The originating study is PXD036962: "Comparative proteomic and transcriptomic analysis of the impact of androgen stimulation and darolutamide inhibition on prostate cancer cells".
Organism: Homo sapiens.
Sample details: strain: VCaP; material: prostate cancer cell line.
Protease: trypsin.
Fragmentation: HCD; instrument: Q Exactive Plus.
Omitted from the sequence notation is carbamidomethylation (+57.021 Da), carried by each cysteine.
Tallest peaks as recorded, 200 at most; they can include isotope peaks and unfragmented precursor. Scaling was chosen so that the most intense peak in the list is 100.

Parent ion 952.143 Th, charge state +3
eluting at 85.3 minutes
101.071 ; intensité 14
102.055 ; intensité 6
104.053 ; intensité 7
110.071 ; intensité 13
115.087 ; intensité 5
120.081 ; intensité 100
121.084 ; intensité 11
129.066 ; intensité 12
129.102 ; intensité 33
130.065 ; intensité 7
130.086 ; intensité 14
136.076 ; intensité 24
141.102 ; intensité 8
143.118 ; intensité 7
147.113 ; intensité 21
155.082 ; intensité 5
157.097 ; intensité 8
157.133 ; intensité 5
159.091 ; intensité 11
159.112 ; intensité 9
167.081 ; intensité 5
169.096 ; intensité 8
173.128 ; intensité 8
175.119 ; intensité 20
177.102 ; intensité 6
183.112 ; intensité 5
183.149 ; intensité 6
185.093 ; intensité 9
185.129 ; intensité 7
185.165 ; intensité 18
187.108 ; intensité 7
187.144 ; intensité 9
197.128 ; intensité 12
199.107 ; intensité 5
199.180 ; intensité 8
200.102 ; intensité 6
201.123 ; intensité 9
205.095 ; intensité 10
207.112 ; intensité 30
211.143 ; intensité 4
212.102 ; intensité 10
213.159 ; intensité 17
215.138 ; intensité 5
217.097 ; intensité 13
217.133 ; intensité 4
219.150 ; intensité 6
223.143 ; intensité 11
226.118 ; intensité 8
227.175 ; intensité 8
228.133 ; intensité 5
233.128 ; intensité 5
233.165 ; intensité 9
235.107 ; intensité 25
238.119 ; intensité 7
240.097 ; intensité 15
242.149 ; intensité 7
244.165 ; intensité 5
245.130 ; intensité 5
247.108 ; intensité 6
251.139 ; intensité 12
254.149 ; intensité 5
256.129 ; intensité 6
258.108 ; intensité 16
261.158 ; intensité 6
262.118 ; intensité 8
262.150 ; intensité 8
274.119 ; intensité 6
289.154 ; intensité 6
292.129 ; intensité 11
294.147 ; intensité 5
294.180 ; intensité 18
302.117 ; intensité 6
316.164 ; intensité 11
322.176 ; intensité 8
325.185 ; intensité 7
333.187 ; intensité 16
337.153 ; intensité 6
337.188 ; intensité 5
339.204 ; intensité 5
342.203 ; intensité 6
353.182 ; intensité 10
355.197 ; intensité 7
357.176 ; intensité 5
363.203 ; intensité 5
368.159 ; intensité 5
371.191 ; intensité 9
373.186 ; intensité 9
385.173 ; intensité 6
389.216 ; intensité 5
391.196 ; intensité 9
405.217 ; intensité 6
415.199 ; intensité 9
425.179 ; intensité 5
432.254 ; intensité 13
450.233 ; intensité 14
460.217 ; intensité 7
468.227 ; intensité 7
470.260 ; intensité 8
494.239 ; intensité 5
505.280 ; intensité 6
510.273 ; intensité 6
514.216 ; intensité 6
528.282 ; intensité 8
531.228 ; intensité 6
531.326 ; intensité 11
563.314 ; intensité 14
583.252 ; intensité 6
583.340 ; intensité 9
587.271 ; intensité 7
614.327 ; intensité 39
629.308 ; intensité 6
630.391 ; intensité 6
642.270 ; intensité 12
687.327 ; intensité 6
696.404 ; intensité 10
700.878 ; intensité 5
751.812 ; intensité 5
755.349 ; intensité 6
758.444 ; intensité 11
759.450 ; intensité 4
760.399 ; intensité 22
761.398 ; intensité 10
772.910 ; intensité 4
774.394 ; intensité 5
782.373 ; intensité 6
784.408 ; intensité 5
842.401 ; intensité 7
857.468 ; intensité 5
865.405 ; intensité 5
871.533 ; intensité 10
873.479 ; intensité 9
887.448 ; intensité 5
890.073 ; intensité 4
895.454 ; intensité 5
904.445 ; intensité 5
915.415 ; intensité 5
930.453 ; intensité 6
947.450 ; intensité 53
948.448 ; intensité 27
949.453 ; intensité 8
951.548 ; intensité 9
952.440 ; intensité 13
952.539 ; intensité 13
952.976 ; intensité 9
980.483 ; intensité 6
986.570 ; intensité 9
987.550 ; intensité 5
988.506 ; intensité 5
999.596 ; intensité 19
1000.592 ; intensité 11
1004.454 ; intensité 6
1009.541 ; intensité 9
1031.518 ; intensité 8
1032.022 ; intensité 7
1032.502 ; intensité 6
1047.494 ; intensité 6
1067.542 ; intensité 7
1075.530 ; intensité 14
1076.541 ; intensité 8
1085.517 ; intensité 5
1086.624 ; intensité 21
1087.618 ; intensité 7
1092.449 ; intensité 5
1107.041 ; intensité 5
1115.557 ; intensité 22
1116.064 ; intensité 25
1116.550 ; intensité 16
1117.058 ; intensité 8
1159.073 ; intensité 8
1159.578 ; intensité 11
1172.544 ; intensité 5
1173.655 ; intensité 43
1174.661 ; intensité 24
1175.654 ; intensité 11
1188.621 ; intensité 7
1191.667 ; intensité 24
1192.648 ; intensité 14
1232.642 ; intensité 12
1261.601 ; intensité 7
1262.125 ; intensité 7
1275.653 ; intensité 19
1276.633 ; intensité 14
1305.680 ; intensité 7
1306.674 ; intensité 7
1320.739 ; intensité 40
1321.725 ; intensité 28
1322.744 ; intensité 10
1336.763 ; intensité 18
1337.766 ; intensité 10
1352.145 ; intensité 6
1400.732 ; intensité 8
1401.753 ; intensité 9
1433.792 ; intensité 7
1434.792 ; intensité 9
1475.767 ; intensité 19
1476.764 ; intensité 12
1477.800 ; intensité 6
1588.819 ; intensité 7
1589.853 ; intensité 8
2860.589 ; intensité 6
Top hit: FSVGFSPASEEQLSISLKPYTYEFK [probable, 90%]
Modified residues: none; Theoretical neutral mass: 2853.4113 Da; Explained intensity: 32%; Cleavages seen: 13 of 24; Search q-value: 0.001; Protein match: Trafficking protein particle complex subunit 10 (TRAPPC10, P48553); Observed mass: 2853.407 Da
Annotated peaks: 120.081 is immonium F; 947.450 is y7+; 129.102 is y1-H2O+; 207.112 is a2+; 948.448 is y7+ iso1; 235.107 is b2+; 1116.064 is y19++ iso1; 136.076 is immonium Y; 1115.557 is y19++; 147.113 is y1+; 1275.653 is y10+; 1475.767 is y12+; 294.180 is y2+; 101.071 is immonium Q; 130.086 is y1-NH3+; 1075.530 is y8+; 217.097 is b2-H2O+; 642.270 is int(PASEEQ); 1476.764 is y12+ iso1; 316.164 is b3-H2O+; 121.084 is immonium F iso1; 292.129 is int(GFS); 1159.578 is y20++ iso1; 353.182 is int(EQL-H2O); 391.196 is b4+; 373.186 is b4-H2O+; 371.191 is int(EQL); 1159.073 is y20++; 1031.518 is y17++; 949.453 is y7+ iso2; 1076.541 is y8+ iso1; 1032.022 is y17++ iso1; 238.119 is int(SPA-H2O); 1188.621 is y9+; 274.119 is int(GFS-H2O); 405.217 is y3-H2O+; 102.055 is immonium E; 687.327 is y5+; 256.129 is int(SPA); 389.216 is int(KPY); 363.203 is a4+; 1107.041 is y19-NH3++